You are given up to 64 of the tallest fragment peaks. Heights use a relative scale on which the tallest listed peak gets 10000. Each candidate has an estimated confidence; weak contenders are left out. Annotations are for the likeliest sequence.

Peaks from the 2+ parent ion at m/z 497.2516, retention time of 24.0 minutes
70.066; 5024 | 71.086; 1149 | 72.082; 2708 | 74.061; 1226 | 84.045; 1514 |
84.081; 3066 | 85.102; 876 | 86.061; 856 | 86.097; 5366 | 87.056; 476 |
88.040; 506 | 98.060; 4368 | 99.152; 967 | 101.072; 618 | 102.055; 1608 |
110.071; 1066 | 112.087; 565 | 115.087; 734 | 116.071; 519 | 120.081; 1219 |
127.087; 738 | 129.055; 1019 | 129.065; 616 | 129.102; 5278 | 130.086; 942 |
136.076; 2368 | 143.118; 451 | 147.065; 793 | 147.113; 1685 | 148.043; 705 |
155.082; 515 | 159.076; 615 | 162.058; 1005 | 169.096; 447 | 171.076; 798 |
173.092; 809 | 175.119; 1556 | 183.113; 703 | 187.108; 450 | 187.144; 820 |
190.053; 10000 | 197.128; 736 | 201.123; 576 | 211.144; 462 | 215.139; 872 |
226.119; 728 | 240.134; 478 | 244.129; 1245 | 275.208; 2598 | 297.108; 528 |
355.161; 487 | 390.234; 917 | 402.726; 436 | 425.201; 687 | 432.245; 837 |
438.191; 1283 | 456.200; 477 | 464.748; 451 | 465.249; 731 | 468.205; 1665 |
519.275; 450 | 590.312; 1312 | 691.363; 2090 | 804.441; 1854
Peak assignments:
Imm-T: 74.06
Imm-E-H2O: 84.05
Imm-K-NH3: 84.08
Imm-L/I: 86.10
Imm-D: 88.04
Imm-E: 102.06
y1-H2O+: 129.10
y1-NH3+: 130.09
y1+: 147.11
a1+: 162.06
b1+: 190.05
y2+: 275.21
y3+: 390.23
y7++: 402.73
parent-CH4SO++: 465.25
y4+: 519.28
y5+: 590.31
y6+: 691.36
y7+: 804.44
What it could be: {"(+42.01)-M(+15.99)LTAEDKK": 0.99}
Molecular formula: C41H72N10O16S | Monoisotopic mass: 992.4848 Da | Mass error: +3.8 ppm | Share of listed intensity explained: 48% | Bond coverage: 7 of 7 | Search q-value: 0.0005 | Measured neutral mass: 992.489 Da | Residues whose order the peaks leave open: none

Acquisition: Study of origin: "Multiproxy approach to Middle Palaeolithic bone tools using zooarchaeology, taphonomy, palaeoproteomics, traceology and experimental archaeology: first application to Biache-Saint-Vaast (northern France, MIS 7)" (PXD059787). 10 mg bone powder drilled with a diamond-tipped drill, digested in 96-well plates, C18 plate peptide cleanup; analysed by MALDI-FTICR (solarix XR 9.4 T) and nanoLC Orbitrap Q Exactive Plus. The peptides come from proteins digested with trypsin. The technique used to fragment the peptides was HCD.